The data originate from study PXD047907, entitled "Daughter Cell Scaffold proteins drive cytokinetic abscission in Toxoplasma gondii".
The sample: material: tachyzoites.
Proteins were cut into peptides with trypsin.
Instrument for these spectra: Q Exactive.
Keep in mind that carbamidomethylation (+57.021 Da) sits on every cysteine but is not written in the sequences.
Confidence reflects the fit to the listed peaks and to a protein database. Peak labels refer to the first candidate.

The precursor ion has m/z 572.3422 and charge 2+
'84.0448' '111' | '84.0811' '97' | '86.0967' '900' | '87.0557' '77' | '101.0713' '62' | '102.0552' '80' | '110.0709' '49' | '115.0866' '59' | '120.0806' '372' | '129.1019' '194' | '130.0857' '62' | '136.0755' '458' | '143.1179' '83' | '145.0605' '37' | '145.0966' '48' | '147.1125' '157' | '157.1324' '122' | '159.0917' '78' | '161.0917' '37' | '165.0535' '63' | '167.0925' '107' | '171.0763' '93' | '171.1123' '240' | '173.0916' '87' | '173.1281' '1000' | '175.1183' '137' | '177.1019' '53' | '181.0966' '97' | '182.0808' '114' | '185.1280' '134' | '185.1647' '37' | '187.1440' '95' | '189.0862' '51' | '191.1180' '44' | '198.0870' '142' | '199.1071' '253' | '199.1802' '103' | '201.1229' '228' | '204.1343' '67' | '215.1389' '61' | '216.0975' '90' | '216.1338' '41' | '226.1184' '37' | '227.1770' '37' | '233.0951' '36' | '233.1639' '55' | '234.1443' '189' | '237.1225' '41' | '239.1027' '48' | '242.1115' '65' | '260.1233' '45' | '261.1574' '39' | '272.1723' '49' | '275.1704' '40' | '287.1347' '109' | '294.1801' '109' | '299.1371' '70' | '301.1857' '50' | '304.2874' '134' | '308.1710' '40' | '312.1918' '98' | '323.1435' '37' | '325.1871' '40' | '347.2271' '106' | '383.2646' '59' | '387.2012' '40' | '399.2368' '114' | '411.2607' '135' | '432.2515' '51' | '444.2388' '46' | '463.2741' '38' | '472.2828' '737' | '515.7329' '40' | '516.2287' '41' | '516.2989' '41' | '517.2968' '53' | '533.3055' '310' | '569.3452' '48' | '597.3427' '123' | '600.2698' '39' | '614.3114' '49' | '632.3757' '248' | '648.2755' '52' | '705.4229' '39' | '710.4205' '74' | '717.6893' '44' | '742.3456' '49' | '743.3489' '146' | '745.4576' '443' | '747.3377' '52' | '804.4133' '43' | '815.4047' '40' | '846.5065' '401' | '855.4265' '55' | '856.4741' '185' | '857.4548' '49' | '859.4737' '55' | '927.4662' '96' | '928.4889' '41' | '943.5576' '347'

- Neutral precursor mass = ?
  Evaluating 2 × (m/z − 1.00728) gives 1142.670 Da.

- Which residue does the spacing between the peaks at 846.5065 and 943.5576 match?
  The residue mass of proline (P) is 97.0528, which matches the gap of 97.0511.

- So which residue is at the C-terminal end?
  Lysine (K)

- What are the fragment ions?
  147.1125	y1 +K
234.1443	y2 +S
347.2271	y3 +L
533.3055	y4 +W
632.3757	y5 +V
745.4576	y6 +L
846.5065	y7 +T
943.5576	y8 +P
472.2828	y8^2
201.1229	b2 +SL
129.1019	y1-H2O
130.0857	y1-NH3
216.1338	y2-H2O
463.2741	y8-H2O^2
173.1281	a2
171.1123	internal-PT-CO
181.0966	internal-PT-H2O
187.1440	internal-TL-CO
199.1071	internal-PT
215.1389	internal-TL
294.1801	internal-LPT-H2O
312.1918	internal-LPT
387.2012	internal-WLS
399.2368	internal-LVW
411.2607	internal-PTLV
710.4205	internal-PTLVWL
84.0811	immonium K-NH3
86.0967	immonium L/I
159.0917	immonium W

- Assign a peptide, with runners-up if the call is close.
  SLPTLVWLSK (prob. 99%)